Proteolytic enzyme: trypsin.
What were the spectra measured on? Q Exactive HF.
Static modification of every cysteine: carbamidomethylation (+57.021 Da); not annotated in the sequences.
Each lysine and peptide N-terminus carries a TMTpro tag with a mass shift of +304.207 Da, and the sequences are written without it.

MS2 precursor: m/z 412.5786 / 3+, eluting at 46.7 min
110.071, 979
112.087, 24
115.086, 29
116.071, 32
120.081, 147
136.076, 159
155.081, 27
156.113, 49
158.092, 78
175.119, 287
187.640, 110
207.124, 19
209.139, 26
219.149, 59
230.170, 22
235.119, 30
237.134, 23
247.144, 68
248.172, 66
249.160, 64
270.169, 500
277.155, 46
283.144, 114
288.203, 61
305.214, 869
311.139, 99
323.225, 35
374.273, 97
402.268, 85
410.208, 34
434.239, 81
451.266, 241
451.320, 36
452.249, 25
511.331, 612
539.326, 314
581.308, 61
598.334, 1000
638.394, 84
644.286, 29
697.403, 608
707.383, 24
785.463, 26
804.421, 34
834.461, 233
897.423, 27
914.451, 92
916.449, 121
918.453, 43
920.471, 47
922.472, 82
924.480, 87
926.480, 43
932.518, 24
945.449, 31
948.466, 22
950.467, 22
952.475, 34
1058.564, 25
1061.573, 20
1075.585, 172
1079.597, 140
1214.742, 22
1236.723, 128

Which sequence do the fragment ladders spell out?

A precursor at m/z 412.5786 with charge 3+ means a neutral mass of 1234.714 Da.

The y series is read from the C-terminus and starts from water plus a proton (19.018):
y1 175.119: +156.101 = R
y2 288.203: +113.084 = L/I
y3 451.266: +163.063 = Y
y4 598.334: +147.068 = F
y5 697.403: +99.069 = V
y6 834.461: +137.058 = H
Interval from the last y ion to the full peptide (MH+): 401.26 = P with the terminal +304.21

b ions in order from the N-terminus, measured from a proton (1.007):
b1 402.268: +401.261 = P with the terminal +304.21
b2 539.326: +137.058 = H
b3 638.394: +99.068 = V
b4 785.463: +147.069 = F
(MH+ - H2O) less the final b ion: 432.25 = unidentified residues

Peptide match PHVFYLR; calc. mass 1234.715 Da. The mass differences alone cannot distinguish L from I.

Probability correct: 99%
What each peak is: 598.334 y4 | 110.071 imm. H | 305.214 cleaved tag | 511.331 a2 | 697.403 y5 | 270.169 b2 2+ | 539.326 b2 | 175.119 y1 | 451.266 y3 | 834.461 y6 | 136.076 imm. Y | 120.081 imm. F | 283.144 internal FY-CO | 311.139 internal FY | 374.273 a1 | 402.268 b1 | 638.394 b3 | 434.239 y3-NH3 | 158.092 y1-NH3 | 247.144 internal VF | 249.160 internal YL-CO | 288.203 y2 | 581.308 y4-NH3 | 219.149 internal VF-CO | 277.155 internal YL | 410.208 internal VFY | 209.139 internal HV-CO | 785.463 b4 | 112.087 imm. R-NH3 | 237.134 internal HV